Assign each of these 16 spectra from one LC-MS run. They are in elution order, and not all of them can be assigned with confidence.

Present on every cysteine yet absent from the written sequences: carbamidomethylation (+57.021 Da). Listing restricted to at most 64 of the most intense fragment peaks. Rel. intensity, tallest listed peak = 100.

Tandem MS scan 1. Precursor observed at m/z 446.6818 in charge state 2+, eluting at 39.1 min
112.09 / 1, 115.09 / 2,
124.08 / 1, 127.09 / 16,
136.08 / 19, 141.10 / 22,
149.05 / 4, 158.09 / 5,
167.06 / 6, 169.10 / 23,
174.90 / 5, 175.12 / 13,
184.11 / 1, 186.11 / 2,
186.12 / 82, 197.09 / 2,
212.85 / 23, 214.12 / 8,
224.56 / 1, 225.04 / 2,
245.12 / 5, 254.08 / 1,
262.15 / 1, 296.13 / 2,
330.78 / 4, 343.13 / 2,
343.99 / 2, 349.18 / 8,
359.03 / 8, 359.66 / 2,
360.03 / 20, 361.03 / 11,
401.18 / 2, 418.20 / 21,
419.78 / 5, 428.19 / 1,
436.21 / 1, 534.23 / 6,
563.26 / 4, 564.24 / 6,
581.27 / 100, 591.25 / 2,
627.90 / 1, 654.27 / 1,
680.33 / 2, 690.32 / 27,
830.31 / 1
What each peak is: 175.12: y1+ +R, 262.15: y2+ +S, 349.18: y3+ +S, 214.12: b2+ +NV, 158.09: y1-NH3+, 245.12: y2-NH3+, 418.20: y4-H3PO4+, 581.27: y5-H3PO4+, 680.33: y6-H3PO4+, 197.09: b2-NH3+, 186.12: a2+, 112.09: imm. R-NH3, 136.08: imm. Y
Plausible peptides: {"NVYS[+79.9663]SSR": "98%"}
Modifications: phosphorylation on S4; Residues whose order the peaks leave open: N1-V2, Y3-S4

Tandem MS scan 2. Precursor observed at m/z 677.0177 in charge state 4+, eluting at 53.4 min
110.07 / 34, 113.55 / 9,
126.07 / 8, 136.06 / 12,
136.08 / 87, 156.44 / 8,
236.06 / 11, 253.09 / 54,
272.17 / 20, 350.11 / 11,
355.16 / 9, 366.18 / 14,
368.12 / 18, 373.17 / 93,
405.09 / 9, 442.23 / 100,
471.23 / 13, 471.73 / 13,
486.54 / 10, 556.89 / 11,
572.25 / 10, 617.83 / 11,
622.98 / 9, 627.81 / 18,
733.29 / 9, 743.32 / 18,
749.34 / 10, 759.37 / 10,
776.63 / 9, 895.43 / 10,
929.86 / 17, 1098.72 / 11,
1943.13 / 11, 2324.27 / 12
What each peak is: 253.09: b2+ +DH, 368.12: b3+ +D, 733.29: b6+ +HLD, 442.23: y4-H3PO4+, 749.34: y7-H3PO4+, 350.11: b3-H2O+, 366.18: internal-DHL, 110.07: imm. H, 136.08: imm. Y
Plausible peptides: {"DHDHLDNHRESENSGDSGYPS[+79.9663]EK": "90%"}
Modifications: phosphorylation on S21; Residues whose order the peaks leave open: D1-H2, H4-D6, N7-K23

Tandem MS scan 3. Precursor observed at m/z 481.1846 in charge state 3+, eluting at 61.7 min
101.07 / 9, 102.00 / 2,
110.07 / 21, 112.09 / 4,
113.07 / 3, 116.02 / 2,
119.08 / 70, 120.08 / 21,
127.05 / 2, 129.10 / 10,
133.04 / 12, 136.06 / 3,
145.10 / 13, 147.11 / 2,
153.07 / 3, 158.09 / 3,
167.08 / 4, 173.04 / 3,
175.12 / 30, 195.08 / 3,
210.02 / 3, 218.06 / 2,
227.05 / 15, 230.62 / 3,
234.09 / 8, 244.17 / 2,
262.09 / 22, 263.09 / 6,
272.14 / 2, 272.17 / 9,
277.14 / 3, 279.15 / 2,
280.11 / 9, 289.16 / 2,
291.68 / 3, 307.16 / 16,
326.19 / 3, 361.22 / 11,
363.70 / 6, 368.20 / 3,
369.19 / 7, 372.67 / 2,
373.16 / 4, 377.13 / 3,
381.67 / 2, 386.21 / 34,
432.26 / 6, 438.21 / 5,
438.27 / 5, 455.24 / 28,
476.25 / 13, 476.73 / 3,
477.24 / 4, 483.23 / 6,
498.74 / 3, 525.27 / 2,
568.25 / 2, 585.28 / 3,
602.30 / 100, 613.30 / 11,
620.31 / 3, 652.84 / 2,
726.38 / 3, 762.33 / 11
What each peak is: 175.12: y1+ +R, 361.22: y3+ +SV, 476.25: y4+ +D, 613.30: y5+ +H, 307.16: y5++, 726.38: y6+ +L, 363.70: y6++, 218.06: b2+ +CG, 158.09: y1-NH3+, 476.73: y8-H2O++, 133.04: a1+, 110.07: imm. H, 112.09: imm. R-NH3
Plausible peptides: {"CGS[+79.9663]SEDLHDSVR": "50%", "CGSS[+79.9663]EDLHDSVR": "45%"}
The fragments leave the site open.

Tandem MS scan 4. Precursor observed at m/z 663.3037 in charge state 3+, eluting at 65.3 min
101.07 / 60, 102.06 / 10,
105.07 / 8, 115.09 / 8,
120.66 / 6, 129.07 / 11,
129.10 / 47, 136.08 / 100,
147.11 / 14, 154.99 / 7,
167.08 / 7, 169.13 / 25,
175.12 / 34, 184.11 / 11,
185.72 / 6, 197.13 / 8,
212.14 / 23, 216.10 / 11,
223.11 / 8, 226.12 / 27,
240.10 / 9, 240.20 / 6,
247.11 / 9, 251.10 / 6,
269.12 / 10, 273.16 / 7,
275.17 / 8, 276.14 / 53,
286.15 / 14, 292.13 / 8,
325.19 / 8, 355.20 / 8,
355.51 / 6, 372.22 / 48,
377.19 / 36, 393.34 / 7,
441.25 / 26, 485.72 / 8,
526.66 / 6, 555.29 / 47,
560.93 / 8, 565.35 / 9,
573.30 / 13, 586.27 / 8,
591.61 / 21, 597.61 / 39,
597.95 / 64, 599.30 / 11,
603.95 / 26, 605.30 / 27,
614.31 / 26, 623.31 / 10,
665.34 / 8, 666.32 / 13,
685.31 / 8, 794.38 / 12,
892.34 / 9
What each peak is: 147.11: y1+ +K, 275.17: y2+ +Q, 372.22: y3+ +P, 276.14: b2+ +M[+15.9949]K, 377.19: b3+ +T, 573.30: b5+ +PV, 129.10: y1-H2O+, 355.20: y3-NH3+, 441.25: y4-H3PO4+, 892.34: y7-NH3+, 212.14: b2-CH4SO+, 555.29: b5-H2O+, 325.19: internal-PVQ, 101.07: imm. Q, 136.08: imm. Y
Plausible peptides: {"M[+15.9949]KTPVQYSQQQNS[+79.9663]PQK": "90%"}
Modifications: oxidation on M1 and phosphorylation on S13; Residues whose order the peaks leave open: M1-K2, P4-V5, Q6-S13

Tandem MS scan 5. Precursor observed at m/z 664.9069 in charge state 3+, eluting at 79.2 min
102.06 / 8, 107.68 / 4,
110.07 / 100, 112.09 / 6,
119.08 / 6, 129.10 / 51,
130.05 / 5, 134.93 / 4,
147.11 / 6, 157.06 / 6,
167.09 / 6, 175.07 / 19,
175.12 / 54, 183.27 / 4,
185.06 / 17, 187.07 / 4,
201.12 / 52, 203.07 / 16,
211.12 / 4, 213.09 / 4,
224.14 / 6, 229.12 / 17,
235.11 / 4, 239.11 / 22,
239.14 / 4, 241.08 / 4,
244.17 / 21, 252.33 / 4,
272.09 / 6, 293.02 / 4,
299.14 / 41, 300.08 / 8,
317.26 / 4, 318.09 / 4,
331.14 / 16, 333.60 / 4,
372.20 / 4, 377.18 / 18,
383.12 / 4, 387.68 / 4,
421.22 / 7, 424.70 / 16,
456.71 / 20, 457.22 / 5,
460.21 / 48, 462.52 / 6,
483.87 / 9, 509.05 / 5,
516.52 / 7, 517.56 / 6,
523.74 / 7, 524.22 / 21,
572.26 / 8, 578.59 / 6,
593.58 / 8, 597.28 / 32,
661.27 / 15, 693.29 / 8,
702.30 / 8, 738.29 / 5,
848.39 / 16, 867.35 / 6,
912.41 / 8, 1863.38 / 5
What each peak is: 175.12: y1+ +R, 377.18: y3+ +SD, 524.22: y4+ +M[+15.9949], 661.27: y5+ +H, 331.14: y5++, 387.68: y6++ +L, 229.12: b2+ +DL, 460.21: y4-CH4SO+, 597.28: y5-CH4SO+, 299.14: y5-CH4SO++, 738.29: b7-H3PO4+, 867.35: b8-H3PO4+, 201.12: a2+, 102.06: imm. E, 110.07: imm. H, 112.09: imm. R-NH3
Plausible peptides: {"DLTHSDS[+79.9663]ES[+79.9663]SLHM[+15.9949]SDR": "20%", "DLTHSDSES[+79.9663]S[+79.9663]LHM[+15.9949]SDR": "15%", "DLTHSDS[+79.9663]ESS[+79.9663]LHM[+15.9949]SDR": "15%", "DLTHS[+79.9663]DSES[+79.9663]SLHM[+15.9949]SDR": "15%"}
The fragments leave the site open.

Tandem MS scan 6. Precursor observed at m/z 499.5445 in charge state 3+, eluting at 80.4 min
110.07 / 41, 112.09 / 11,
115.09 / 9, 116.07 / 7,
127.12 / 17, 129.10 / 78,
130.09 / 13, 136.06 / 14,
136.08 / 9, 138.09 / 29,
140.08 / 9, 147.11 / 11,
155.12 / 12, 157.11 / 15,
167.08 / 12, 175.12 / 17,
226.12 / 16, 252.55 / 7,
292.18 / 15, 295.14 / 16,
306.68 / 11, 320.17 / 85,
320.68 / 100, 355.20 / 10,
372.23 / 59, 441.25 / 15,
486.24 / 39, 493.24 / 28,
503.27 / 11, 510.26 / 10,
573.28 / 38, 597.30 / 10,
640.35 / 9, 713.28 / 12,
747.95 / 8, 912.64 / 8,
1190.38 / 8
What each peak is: 147.11: y1+ +K, 138.09: y2++ +Q, 372.23: y3+ +P, 713.28: y6+ +SSS[+79.9663], 320.17: b2+ +RY, 129.10: y1-H2O+, 130.09: y1-NH3+, 355.20: y3-NH3+, 441.25: y4-H3PO4+, 486.24: b4-H3PO4+, 573.28: b5-H3PO4+, 292.18: a2+, 226.12: internal-PQ, 112.09: imm. R-NH3, 136.08: imm. Y
Plausible peptides: {"RYPS[+79.9663]SISSS[+79.9663]PQK": "25%", "RYPSSIS[+79.9663]SS[+79.9663]PQK": "25%", "RYPSS[+79.9663]ISSS[+79.9663]PQK": "15%", "RYPS[+79.9663]SIS[+79.9663]SSPQK": "10%"}
The fragments leave the site open.

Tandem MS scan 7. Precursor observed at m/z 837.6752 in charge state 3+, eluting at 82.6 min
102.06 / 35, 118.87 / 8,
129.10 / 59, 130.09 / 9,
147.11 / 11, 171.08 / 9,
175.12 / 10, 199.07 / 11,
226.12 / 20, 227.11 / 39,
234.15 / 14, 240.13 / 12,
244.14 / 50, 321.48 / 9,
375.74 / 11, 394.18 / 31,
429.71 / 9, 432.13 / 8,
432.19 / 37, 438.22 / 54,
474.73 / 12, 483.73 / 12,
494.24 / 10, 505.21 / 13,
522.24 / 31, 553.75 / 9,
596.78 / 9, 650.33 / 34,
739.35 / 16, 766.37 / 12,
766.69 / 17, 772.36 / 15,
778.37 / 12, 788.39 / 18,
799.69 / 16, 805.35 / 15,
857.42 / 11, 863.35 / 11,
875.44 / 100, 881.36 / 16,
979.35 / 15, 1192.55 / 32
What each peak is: 147.11: y1+ +K, 234.15: y2+ +S, 394.18: y3+ +C, 522.24: y4+ +Q, 650.33: y5+ +K, 875.44: y7+ +PQ, 438.22: y7++, 596.78: y10++ +STE, 244.14: b2+ +SR, 129.10: y1-H2O+, 130.09: y1-NH3+, 505.21: y4-NH3+, 857.42: y7-H2O+, 429.71: y7-NH3++, 227.11: b2-NH3+, 979.35: b9-H3PO4+, 226.12: internal-PQ, 102.06: imm. E
Plausible peptides: {"SRPTS[+79.9663]EGS[+79.9663]DIESTEPQKQCSK": "50%", "SRPT[+79.9663]SEGS[+79.9663]DIESTEPQKQCSK": "25%", "SRPT[+79.9663]S[+79.9663]EGSDIESTEPQKQCSK": "15%"}
The fragments leave the site open.

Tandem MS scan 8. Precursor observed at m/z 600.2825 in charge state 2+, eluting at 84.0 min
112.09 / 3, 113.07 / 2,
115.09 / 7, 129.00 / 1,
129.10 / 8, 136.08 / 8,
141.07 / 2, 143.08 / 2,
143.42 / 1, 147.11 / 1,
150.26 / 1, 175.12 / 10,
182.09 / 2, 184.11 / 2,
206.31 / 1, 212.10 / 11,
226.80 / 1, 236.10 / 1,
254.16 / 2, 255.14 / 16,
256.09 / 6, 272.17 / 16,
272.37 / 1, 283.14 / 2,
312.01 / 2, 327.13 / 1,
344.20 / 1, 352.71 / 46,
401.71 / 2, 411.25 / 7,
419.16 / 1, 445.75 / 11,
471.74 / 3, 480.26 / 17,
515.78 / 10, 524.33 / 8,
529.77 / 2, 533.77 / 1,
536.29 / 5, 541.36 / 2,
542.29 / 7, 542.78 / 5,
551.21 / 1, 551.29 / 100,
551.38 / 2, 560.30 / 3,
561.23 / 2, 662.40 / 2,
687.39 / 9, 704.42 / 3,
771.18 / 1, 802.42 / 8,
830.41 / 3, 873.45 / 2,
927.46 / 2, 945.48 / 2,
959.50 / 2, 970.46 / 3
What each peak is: 175.12: y1+ +R, 272.17: y2+ +P, 541.36: y4+ +LR, 704.42: y5+ +Y, 352.71: y5++, 445.75: y7++ +AD, 143.08: b2+ +AA, 254.16: y2-H2O+, 255.14: y2-NH3+, 411.25: y3-NH3+, 524.33: y4-NH3+, 687.39: y5-NH3+, 344.20: y5-NH3++, 802.42: y6-NH3+, 401.71: y6-NH3++, 873.45: y7-NH3+, 959.50: y8-H3PO4+, 480.26: y8-H3PO4++, 515.78: y9-H3PO4++, 212.10: b3-H3PO4+, 283.14: b4-H3PO4+, 561.23: b6-H3PO4+, 830.41: b8-H3PO4+, 927.46: b9-H3PO4+, 115.09: a2+, 551.29: p-H3PO4++, 112.09: imm. R-NH3, 136.08: imm. Y
Plausible peptides: {"AAS[+79.9663]ADYLRPR": "99%"}
Modifications: phosphorylation on S3; Residues whose order the peaks leave open: A4-D5, L7-R8

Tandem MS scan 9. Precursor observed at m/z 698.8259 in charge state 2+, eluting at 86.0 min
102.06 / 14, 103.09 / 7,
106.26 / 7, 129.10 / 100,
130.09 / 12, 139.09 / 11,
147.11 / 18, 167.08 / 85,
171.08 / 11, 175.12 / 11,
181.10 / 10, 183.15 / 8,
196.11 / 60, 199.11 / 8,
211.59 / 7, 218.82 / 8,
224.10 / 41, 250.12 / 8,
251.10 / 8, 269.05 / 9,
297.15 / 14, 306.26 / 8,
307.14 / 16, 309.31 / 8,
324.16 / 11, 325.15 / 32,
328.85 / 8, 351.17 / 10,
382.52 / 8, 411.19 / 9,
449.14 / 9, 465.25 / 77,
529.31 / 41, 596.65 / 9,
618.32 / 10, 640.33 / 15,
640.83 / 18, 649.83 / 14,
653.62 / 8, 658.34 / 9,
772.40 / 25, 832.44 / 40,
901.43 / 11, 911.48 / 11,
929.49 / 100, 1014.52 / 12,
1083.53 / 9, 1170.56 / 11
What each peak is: 175.12: y1+ +R, 529.31: y5+, 658.34: y6+ +E, 772.40: y7+ +N, 901.43: y8+ +E, 1014.52: y9+ +L, 1083.53: y10-H3PO4+, 1170.56: y11-H3PO4+, 199.11: b2-NH3+, 649.83: p-H3PO4++, 102.06: imm. E
Plausible peptides: {"KSS[+79.9663]LENEPSLGR": "90%", "KS[+79.9663]SLENEPSLGR": "5%"}
The fragments leave the site open.
Modifications: phosphorylation on S3; Residues whose order the peaks leave open: K1-S3, P8-G11

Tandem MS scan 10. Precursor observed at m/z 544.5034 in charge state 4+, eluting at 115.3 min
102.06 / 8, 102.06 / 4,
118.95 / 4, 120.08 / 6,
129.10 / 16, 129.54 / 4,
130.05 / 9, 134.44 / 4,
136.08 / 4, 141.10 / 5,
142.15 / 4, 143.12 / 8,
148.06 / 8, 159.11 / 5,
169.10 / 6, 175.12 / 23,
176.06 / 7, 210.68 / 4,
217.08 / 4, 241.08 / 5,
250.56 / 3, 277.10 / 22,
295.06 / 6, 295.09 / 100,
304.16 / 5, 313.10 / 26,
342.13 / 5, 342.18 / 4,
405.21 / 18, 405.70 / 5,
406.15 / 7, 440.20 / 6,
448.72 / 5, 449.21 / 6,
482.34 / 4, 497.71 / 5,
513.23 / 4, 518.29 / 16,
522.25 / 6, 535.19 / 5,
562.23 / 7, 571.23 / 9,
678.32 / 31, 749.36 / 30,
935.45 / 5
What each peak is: 175.12: y1+ +R, 304.16: y2+ +E, 405.21: y3+ +T, 518.29: y4+ +L, 678.32: y5+ +C, 749.36: y6+ +A, 935.45: y8+ +SV, 571.23: b11++, 497.71: b10-H2O++, 522.25: b11-H3PO4++, 562.23: b11-H2O++, 102.06: imm. E
Plausible peptides: {"S[+79.9663]RKGSSGNASEVSVACLTER": "30%", "SRKGSSGNAS[+79.9663]EVSVACLTER": "30%", "SRKGS[+79.9663]SGNASEVSVACLTER": "15%", "SRKGSS[+79.9663]GNASEVSVACLTER": "15%"}
The fragments leave the site open.

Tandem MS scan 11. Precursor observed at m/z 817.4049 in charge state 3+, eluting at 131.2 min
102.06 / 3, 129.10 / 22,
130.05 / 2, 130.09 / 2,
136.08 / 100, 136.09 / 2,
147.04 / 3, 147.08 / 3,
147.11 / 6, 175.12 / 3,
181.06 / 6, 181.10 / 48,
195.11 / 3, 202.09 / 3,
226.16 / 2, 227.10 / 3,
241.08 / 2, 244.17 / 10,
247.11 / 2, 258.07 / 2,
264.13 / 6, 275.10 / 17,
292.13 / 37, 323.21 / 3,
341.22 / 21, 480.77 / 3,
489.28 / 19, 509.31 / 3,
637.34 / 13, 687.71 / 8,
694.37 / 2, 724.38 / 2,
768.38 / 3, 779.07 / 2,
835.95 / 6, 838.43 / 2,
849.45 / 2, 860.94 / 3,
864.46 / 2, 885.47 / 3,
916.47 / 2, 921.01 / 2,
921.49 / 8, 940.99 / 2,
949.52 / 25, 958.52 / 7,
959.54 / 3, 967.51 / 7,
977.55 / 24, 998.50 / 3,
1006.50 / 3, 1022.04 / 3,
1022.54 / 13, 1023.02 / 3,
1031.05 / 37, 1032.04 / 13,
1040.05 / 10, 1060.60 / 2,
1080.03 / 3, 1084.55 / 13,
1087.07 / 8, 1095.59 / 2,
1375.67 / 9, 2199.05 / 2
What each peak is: 147.11: y1+ +K, 244.17: y2+ +P, 341.22: y3+ +P, 977.55: y9+, 489.28: y9++, 1080.03: y20++, 292.13: b2+ +YQ, 129.10: y1-H2O+, 130.09: y1-NH3+, 226.16: y2-H2O+, 323.21: y3-H2O+, 959.54: y9-H2O+, 480.77: y9-NH3++, 1060.60: y10-H3PO4+, 835.95: y16-H3PO4++, 921.01: y18-H3PO4++, 949.52: y19-H3PO4++, 1031.05: y20-H3PO4++, 275.10: b2-NH3+, 1375.67: b13-H3PO4+, 1006.50: b19-H3PO4++, 264.13: a2+, 195.11: internal-PP, 637.34: internal-PPRTAN, 136.08: imm. Y
Plausible peptides: {"YQYGGLNSGRPVT[+79.9663]PPRTANPPK": "80%", "YQYGGLNS[+79.9663]GRPVTPPRTANPPK": "5%"}
The fragments leave the site open.

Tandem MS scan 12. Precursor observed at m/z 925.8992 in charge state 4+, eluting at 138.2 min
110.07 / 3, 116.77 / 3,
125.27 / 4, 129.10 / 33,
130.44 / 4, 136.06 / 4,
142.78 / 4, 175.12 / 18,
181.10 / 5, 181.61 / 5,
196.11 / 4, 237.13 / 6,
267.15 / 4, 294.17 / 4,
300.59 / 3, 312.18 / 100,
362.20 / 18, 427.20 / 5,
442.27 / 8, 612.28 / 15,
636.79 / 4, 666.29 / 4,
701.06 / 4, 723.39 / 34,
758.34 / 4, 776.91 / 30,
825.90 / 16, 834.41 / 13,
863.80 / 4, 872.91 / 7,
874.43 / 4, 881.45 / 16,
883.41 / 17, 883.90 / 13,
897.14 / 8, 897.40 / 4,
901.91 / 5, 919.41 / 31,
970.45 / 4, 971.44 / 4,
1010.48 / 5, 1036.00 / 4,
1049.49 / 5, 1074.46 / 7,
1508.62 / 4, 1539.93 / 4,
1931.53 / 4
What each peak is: 175.12: y1+ +R, 312.18: y2+ +H, 427.20: y3+ +D, 723.39: y6+ +PAK, 362.20: y6++, 881.45: y8+ +GT, 1010.48: y9+ +E, 919.41: y17++, 294.17: y2-H2O+, 110.07: imm. H
Plausible peptides: {"KS[+79.9663]SFNVSDVARPEAAGS[+79.9663]PPEEGGCTEGTPAKDHR": "20%", "KSS[+79.9663]FNVSDVARPEAAGS[+79.9663]PPEEGGCTEGTPAKDHR": "20%", "KSSFNVS[+79.9663]DVARPEAAGS[+79.9663]PPEEGGCTEGTPAKDHR": "15%"}
The fragments leave the site open.

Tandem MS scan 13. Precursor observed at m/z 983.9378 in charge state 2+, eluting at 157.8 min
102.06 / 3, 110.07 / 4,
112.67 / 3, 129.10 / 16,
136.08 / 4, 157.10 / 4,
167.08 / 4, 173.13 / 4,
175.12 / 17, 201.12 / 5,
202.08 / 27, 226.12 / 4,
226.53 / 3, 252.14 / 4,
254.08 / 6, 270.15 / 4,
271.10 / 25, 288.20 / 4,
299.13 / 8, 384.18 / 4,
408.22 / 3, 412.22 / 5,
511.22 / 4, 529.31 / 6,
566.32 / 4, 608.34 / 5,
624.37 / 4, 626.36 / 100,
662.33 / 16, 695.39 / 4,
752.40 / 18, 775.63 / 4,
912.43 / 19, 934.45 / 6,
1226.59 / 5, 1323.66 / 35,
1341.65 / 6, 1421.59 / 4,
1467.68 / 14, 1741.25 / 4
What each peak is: 175.12: y1+ +R, 288.20: y2+ +I, 529.31: y5+ +PGS, 626.36: y6+ +P, 202.08: b2+ +NS, 695.39: y7-H3PO4+, 752.40: y8-H3PO4+, 912.43: y9-H3PO4+, 1226.59: y12-H3PO4+, 1323.66: y13-H3PO4+, 662.33: y13-H3PO4++, 271.10: b3-H2O+, 384.18: b4-H2O+, 173.13: internal-SL-CO, 201.12: internal-SL, 252.14: internal-PPG, 299.13: internal-PSN, 412.22: internal-PSNL
Plausible peptides: {"NSSLGSPSNLCGS[+79.9663]PPGSIR": "99%"}
Modifications: phosphorylation on S13; Residues whose order the peaks leave open: N1-S2, S3-S13, P15-S17

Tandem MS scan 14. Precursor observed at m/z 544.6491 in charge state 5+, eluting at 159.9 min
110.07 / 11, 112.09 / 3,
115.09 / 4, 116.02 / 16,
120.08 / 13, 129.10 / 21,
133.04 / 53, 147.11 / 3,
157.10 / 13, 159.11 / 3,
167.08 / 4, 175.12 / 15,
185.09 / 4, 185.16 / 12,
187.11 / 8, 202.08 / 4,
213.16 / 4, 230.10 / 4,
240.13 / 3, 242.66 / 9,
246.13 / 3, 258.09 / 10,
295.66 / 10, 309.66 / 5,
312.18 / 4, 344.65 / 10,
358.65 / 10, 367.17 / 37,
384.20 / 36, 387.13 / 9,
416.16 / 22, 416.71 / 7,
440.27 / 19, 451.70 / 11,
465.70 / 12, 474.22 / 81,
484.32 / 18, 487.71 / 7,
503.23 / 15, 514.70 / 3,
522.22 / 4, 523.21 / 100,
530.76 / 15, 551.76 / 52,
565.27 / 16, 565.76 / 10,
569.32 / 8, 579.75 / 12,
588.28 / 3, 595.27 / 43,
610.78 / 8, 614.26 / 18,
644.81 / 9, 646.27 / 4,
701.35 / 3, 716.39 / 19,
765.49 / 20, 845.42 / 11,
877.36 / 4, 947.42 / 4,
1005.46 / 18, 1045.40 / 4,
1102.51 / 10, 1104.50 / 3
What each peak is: 147.11: y1+ +K, 440.27: y3+ +HR, 569.32: y4+ +E, 716.39: y5+ +F, 845.42: y6+ +E, 1005.46: y7+ +C, 503.23: y7++, 1102.51: y8+ +P, 551.76: y8++, 595.27: y9++ +S, 644.81: y10++ +V, 701.35: y11++ +L, 358.65: b6++, 416.16: b7++ +D, 465.70: b8++ +V, 1045.40: b9+ +D, 523.21: b9++, 579.75: b10++ +L, 129.10: y1-H2O+, 384.20: b4-H3PO4+, 309.66: b6-H3PO4++, 367.17: b7-H3PO4++, 416.71: b8-H3PO4++, 947.42: b9-H3PO4+, 474.22: b9-H3PO4++, 514.70: b9-NH3++, 530.76: b10-H3PO4++, 610.78: b11-H3PO4++, 157.10: internal-SP-CO, 159.11: internal-VS-CO, 167.08: internal-SP-H2O, 185.09: internal-SP, 185.16: internal-LV-CO, 187.11: internal-VS, 213.16: internal-LV, 230.10: internal-PC-CO, 258.09: internal-PC, 387.13: internal-PCE, 110.07: imm. H, 112.09: imm. R-NH3, 120.08: imm. F, 133.04: imm. C(cam)
Plausible peptides: {"RSAS[+79.9663]PHDVDLCLVSPCEFEHRK": "80%", "RS[+79.9663]ASPHDVDLCLVSPCEFEHRK": "20%"}
The fragments leave the site open.

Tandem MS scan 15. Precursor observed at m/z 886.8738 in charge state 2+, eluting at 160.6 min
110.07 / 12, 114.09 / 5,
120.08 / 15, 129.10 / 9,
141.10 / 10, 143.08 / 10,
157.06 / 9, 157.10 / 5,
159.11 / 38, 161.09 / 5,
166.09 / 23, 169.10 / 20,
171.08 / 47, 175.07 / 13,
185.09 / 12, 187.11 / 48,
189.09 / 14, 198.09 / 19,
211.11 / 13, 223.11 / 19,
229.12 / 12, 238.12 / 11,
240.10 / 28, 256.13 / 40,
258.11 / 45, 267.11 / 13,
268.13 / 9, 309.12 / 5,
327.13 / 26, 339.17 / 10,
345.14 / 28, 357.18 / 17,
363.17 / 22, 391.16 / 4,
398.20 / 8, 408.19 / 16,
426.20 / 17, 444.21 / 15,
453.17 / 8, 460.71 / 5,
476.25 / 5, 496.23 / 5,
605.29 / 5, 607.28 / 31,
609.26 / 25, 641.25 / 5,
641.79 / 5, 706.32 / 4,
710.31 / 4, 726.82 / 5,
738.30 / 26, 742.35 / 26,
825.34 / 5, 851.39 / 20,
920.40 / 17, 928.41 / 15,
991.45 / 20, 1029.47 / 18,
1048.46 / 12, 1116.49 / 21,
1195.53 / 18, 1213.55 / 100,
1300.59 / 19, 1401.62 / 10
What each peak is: 166.09: y1+ +F, 223.11: y2+ +G, 187.11: b2+ +VS, 363.17: y4-H3PO4+, 476.25: y5-H3PO4+, 605.29: y6-H3PO4+, 742.35: y7-H3PO4+, 928.41: y9-H3PO4+, 1029.47: y10-H3PO4+, 1116.49: y11-H3PO4+, 1213.55: y12-H3PO4+, 607.28: y12-H3PO4++, 1300.59: y13-H3PO4+, 1401.62: y14-H3PO4+, 169.10: b2-H2O+, 256.13: b3-H2O+, 357.18: b4-H2O+, 444.21: b5-H2O+, 159.11: a2+, 157.06: internal-SS-H2O, 157.10: internal-SP-CO, 161.09: internal-ST-CO, 171.08: internal-ST-H2O, 175.07: internal-SS, 185.09: internal-SP, 189.09: internal-ST, 267.11: internal-EH, 453.17: internal-GEHE, 609.26: internal-PSTGEH, 110.07: imm. H, 120.08: imm. F
Plausible peptides: {"VSSTSPSTGEHELS[+79.9663]AGF": "99%"}
Modifications: phosphorylation on S14; Residues whose order the peaks leave open: V1-S2, S3-A15

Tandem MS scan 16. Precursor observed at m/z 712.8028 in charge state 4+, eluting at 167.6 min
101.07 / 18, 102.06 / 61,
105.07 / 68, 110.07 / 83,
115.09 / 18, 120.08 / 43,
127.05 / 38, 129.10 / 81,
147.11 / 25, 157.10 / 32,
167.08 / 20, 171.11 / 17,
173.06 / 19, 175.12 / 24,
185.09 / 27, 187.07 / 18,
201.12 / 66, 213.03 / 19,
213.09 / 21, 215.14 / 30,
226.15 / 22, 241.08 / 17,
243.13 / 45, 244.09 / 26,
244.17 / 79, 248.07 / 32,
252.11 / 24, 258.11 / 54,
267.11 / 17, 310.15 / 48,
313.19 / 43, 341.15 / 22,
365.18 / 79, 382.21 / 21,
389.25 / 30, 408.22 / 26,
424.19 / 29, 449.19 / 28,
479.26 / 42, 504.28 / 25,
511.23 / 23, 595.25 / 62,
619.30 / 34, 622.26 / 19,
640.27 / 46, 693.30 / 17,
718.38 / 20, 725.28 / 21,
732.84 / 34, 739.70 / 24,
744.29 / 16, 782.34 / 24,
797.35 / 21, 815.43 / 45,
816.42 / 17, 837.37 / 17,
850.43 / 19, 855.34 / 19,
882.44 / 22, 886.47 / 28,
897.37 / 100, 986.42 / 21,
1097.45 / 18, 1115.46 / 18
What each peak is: 147.11: y1+ +K, 244.17: y2+ +P, 595.25: y5+ +PSS[+79.9663], 837.37: y7+ +LE, 855.34: y14++, 310.15: b3+ +TAH, 424.19: b4+ +N, 511.23: b5+ +S, 640.27: b6+ +E, 782.34: b8+ +AA, 897.37: b9+ +D, 449.19: b9++, 129.10: y1-H2O+, 226.15: y2-H2O+, 313.19: y3-H3PO4+, 157.10: y3-H3PO4++, 622.26: b6-H2O+, 693.30: b7-H2O+, 258.11: internal-AAD, 102.06: imm. E, 110.07: imm. H, 120.08: imm. F
Plausible peptides: {"TAHNSEAADLEESFNEHELEPSS[+79.9663]PK": "98%"}
Modifications: phosphorylation on S23; Residues whose order the peaks leave open: T1-H3, L10-E11, E12-E18, L19-E20, P21-S23

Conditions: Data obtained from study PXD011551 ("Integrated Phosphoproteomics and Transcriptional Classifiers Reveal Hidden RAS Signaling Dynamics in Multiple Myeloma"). The origin of the sample is Homo sapiens. Cells lysed in guanidine HCl, trypsin digested, desalted on C18, phosphopeptides enriched by Fe3+-IMAC; nanoLC 3.5 h gradient on C18, Q Exactive Plus, data-dependent HCD, label-free. Recorded for this sample: health: multiple myeloma; strain: MM.1S; extract: phosphopeptide enrichment (Fe3+-IMAC). The protease used was trypsin. Run on Q Exactive Plus, fragmented with HCD.